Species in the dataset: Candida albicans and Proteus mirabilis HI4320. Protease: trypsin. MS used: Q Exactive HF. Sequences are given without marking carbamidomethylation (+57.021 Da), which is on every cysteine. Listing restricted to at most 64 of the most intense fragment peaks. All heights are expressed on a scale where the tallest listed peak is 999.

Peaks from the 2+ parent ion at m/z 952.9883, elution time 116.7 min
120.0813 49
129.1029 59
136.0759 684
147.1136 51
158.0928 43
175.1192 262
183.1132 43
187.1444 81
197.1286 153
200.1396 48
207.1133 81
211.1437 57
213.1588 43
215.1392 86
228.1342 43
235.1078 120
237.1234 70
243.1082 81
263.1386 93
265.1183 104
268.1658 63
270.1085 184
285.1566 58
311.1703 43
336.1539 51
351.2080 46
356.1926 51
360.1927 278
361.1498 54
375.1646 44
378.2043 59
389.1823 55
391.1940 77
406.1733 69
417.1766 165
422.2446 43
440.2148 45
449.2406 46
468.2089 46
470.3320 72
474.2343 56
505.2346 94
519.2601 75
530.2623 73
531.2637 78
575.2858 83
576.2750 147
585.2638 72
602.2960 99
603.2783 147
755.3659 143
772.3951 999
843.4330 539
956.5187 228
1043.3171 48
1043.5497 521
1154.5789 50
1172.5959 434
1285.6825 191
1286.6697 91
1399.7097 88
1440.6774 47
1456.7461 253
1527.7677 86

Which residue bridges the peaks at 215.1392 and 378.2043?
The spacing of 163.0651 matches tyrosine (Y), whose residue mass is 163.0633.

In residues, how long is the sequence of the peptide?
18 amino acid residues.

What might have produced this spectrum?
1) LTYAGNLESLAPVANSER 99%

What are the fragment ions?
{"imm. Y": 136.08, "y1-17": 158.09, "y1": 175.12, "a2": 187.14, "b2-18": 197.13, "internal NL-28": 200.14, "internal YA-28": 207.11, "b2": 215.14, "internal NL": 228.13, "internal YA": 235.11, "internal TY-28": 237.12, "internal AGN": 243.11, "internal TY": 265.12, "internal APV": 268.17, "internal GNL": 285.16, "internal TYA": 336.15, "internal AGNL": 356.19, "b3-18": 360.19, "b3": 378.20, "y3": 391.19, "internal YAGN": 406.17, "b4": 449.24, "y4": 505.23, "y5": 576.28, "b6-18": 602.30, "b6-17": 603.28, "y7-17": 755.37, "y7": 772.40, "y8": 843.43, "y9": 956.52, "y10": 1043.55, "y11-18": 1154.58, "y11": 1172.60, "y12": 1285.68, "y13": 1399.71, "y14": 1456.75, "y15": 1527.77}